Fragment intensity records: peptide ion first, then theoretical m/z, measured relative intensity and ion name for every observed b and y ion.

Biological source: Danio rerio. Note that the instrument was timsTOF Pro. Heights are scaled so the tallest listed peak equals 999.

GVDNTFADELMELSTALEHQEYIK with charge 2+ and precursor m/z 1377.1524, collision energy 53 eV
260.197 284 y2
423.260 999 y3
487.215 148 b5
552.303 271 y4
634.283 111 b6
680.361 666 y5
705.320 481 b7
817.420 160 y6
820.347 493 b8
946.463 333 y7
949.390 777 b9
1059.547 382 y8
1062.474 111 b10
1130.584 506 y9
1231.632 136 y10
1318.664 259 y11

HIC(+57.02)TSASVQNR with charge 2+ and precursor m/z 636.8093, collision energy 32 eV
251.150 467 b2
289.162 418 y2
411.181 999 b3
417.220 74 y3
512.229 459 b4
516.289 410 y4
599.261 303 b5
603.321 287 y5
670.298 377 b6
674.358 287 y6
757.330 287 b7
761.390 459 y7
856.398 434 b8
862.438 786 y8
984.457 270 b9
1022.468 631 y9
1135.552 254 y10

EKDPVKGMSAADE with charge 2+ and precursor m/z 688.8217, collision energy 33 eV
263.087 660 y2
334.124 999 y3
373.172 596 b3
405.162 145 y4
492.194 145 y5
569.293 161 b5
680.256 145 y7
697.388 644 b6
808.351 983 y8
885.450 193 b8
907.419 403 y9
972.482 354 b9
1004.472 370 y10
1043.519 354 b10
1114.556 161 b11
1119.499 758 y11